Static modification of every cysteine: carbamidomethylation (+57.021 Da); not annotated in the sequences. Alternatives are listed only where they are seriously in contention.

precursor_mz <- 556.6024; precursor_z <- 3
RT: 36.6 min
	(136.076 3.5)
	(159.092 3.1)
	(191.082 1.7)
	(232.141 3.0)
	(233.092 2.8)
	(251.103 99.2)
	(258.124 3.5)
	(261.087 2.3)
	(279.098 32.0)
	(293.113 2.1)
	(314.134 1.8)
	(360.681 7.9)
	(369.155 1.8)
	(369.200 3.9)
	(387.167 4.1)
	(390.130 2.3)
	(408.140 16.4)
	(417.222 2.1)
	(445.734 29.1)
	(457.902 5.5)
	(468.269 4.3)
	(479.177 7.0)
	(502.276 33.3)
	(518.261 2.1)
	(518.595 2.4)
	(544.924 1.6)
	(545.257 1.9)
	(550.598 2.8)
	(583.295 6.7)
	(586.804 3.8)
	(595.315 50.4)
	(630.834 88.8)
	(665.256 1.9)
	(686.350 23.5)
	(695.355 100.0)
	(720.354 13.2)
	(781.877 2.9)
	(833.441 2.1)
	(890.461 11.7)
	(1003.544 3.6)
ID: DYEAWLGIHDVHGR (0.99)
PTMs: none
Chemical formula: C75H106N22O22
Monoisotopic mass: 1666.7852 Da
Mass error: +0.1 ppm
Matched intensity: 97%
Cleavages seen: 12 of 13
Residues whose order the peaks leave open: G13-R14
Peak labels: 232.141 = y_2, 369.200 = y_3, 468.269 = y_4, 583.295 = y_5, 720.354 = y_6, 360.681 = y_6++, 833.441 = y_7, 417.222 = y_7++, 890.461 = y_8, 445.734 = y_8++, 1003.544 = y_9, 502.276 = y_9++, 595.315 = y_10++, 630.834 = y_11++, 695.355 = y_12++, 518.261 = y_13+++, 279.098 = b_2, 408.140 = b_3, 479.177 = b_4, 665.256 = b_5, 586.804 = y_10-NH3++, 686.350 = y_12-H2O++, 261.087 = b_2-H2O, 390.130 = b_3-H2O, 251.103 = a_2, 550.598 = prec-H2O+++, 258.124 = internal AW, 293.113 = internal YE, 369.155 = internal EAW-H2O, 387.167 = internal EAW, 136.076 = immonium Y, 159.092 = immonium W, 518.595 = y_13+++ isotope

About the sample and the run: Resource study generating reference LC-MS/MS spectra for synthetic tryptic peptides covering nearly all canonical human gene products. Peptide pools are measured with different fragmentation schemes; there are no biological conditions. Fragmentation type: HCD. Origin: chemical peptide synthesis.